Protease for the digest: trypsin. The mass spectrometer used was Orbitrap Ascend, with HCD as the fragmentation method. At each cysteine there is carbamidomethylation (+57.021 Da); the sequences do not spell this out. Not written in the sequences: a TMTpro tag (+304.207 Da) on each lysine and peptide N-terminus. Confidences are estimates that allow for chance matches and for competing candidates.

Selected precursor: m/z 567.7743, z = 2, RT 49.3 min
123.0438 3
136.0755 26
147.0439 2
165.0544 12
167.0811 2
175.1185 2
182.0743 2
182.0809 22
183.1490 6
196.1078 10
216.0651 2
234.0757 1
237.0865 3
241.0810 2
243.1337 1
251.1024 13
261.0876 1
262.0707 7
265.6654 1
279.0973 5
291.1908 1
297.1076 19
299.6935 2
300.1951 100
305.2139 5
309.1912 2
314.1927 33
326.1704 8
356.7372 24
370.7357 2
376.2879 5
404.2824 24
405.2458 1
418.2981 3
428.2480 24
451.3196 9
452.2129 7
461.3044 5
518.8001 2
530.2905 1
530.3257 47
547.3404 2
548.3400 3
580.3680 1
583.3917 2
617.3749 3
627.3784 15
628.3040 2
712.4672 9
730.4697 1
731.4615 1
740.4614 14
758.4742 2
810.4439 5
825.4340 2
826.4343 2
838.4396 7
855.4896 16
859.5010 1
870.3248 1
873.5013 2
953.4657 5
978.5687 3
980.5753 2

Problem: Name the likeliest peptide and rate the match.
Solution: VGS(+79.97)PLDY - 99%

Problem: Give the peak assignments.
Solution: 182.08 y1, 297.11 y2, 404.28 b1, 461.30 b2, 628.30 b3, 838.44 b5, 953.47 b6, 279.10 y2-H2O, 530.33 b3-H3PO4, 627.38 b4-H3PO4, 740.46 b5-H3PO4, 855.49 b6-H3PO4, 376.29 a1, 810.44 a5, 326.17 int(PLD), 136.08 imm Y, 305.21 intact tag

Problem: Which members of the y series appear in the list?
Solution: y1 and y2.

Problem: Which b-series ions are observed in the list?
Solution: b1, b2, b3, b5 and b6.

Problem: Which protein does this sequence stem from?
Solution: Remodeling and spacing factor 1 (RSF1, Q96T23), residues 1357 to 1363.

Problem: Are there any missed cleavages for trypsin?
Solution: Missed sites: 0.